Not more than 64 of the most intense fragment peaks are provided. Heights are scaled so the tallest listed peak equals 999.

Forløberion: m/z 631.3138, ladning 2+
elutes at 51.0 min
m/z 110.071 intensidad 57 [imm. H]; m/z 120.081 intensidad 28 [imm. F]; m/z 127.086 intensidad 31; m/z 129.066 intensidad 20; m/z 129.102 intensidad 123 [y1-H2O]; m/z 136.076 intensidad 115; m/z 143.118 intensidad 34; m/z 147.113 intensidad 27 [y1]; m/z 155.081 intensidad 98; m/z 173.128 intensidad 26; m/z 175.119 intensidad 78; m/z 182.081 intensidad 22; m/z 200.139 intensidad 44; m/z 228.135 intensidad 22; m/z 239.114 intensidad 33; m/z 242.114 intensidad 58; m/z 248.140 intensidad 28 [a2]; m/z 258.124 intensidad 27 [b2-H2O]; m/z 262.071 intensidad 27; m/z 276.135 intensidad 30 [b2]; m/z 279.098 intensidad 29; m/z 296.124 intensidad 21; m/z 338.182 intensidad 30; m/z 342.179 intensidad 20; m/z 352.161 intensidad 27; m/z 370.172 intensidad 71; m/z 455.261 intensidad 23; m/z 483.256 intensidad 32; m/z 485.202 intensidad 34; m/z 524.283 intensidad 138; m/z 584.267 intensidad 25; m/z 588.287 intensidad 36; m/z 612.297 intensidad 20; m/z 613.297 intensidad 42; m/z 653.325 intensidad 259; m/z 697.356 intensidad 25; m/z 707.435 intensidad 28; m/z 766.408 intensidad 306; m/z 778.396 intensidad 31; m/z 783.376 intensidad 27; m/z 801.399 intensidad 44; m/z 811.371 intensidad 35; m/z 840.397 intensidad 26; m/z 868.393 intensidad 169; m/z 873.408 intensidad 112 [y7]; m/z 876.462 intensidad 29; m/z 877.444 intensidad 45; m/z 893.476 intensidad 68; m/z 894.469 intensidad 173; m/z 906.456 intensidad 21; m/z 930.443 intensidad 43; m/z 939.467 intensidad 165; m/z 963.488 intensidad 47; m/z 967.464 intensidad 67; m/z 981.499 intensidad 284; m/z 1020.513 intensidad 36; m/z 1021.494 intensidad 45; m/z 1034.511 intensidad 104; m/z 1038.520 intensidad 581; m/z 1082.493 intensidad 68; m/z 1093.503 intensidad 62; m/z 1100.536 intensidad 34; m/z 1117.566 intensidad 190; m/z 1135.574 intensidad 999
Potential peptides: {"QFIPSEEFHK": "90%"}
Modified residues: none | Formula: C59H84N14O17 | Calculated monoisotopic mass: 1260.6139 Da | Mass error: -0.7 ppm | Matched intensity: 8% | Bond coverage: 3 of 9 | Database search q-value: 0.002 | Observed mass: 1260.613 Da | Order not fixed by the main ion series: Q1-F2, P4-H9

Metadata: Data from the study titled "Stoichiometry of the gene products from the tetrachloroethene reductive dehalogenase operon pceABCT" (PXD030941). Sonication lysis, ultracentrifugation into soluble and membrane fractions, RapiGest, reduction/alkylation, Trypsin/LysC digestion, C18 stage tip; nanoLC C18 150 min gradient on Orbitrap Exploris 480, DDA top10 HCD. Digestion of the proteins employed trypsin. The mass spectrometer used for acquisition was Orbitrap Exploris 480.